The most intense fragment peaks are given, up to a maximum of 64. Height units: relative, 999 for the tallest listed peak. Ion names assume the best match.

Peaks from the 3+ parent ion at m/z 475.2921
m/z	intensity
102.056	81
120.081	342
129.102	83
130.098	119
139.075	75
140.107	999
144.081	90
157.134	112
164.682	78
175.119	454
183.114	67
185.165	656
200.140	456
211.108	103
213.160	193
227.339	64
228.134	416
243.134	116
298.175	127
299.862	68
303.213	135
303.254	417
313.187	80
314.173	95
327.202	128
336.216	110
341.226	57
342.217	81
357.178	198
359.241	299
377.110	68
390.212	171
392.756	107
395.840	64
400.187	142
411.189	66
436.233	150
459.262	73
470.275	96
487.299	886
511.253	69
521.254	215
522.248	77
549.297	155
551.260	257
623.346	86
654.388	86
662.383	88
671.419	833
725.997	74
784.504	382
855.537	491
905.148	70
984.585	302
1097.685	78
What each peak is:
immonium E	102.056
y(1)	175.119
a(2)	185.165
int. LN-CO	200.140
b(2)	213.160
int. LN	228.134
int. LE	243.134
int. K(prop)Q	313.187
int. LEA	314.173
b(3)	327.202
y(4)(2+)	336.216
y(2)-NH3	342.217
int. NLE	357.178
y(2)	359.241
y(5)(2+)	392.756
y(3)-NH3	470.275
y(3)	487.299
b(6)-NH3	623.346
y(4)-NH3	654.388
y(4)	671.419
y(5)	784.504
y(6)	855.537
y(7)	984.585
Putative peptide: VLNLEALK(prop)QK(prop)R (fairly high)
PTMs: propionylation on K8 and propionylation on K10 | Backbone bonds with an ion: 9 of 10 | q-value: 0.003 | Precursor neutral mass: 1422.854 Da | Stretches of unproven order: V1-L2

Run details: The sample is from Homo sapiens. Proteins were subjected to digestion with trypsin. The instrument in this experiment was Q Exactive HF; ions were fragmented by HCD.